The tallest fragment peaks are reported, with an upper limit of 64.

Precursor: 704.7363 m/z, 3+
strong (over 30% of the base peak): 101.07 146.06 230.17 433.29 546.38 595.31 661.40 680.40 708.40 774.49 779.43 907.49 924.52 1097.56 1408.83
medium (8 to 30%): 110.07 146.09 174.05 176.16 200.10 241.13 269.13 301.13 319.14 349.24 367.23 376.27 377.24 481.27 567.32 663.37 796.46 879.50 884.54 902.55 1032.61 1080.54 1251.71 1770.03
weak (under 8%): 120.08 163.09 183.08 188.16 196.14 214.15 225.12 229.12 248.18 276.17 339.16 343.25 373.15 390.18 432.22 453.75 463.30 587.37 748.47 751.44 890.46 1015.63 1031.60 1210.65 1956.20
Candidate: [TMT6plex]-HNNIAQW[Trp->Kynurenin]LQIDLGK[TMT6plex]
P(correct): 0.90
Next best: none close
Modifications: a TMT 6/10/11-plex tag on the N-terminus, oxidation to kynurenine on W7 and a TMT 6/10/11-plex tag on K14; Formula: C89[13C]8H156N24[15N]2O26; Monoisotopic mass: 2111.1893 Da; Precursor error: -1.1 ppm; Explained intensity: 71%; Observed mass: 2111.187 Da; Stretches of unproven order: none
Explained peaks:
y1: 376.27
y2: 433.29
y3: 546.38
y4: 661.40
y5: 774.49
y6: 902.55
y7: 1015.63
b1: 367.23
b2: 481.27
b3: 595.31
b4: 708.40
b5: 779.43
b6: 907.49
b7: 1097.56
b8: 1210.65
y6-H2O: 884.54
b6-NH3: 890.46
b7-NH3: 1080.54
a3: 567.32
a4: 680.40
a5: 751.44
a6: 879.50
internal AQ: 200.10
internal ID: 229.12
internal QW[Trp->Kynurenin]: 319.14
internal QW[Trp->Kynurenin]L: 432.22
imm. Q: 101.07
imm. H: 110.07
cleaved tag: 230.17

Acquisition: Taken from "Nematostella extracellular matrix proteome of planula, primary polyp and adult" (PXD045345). Sample species: Nematostella vectensis. Proteins were cut into peptides with trypsin. Spectra were acquired on Q Exactive.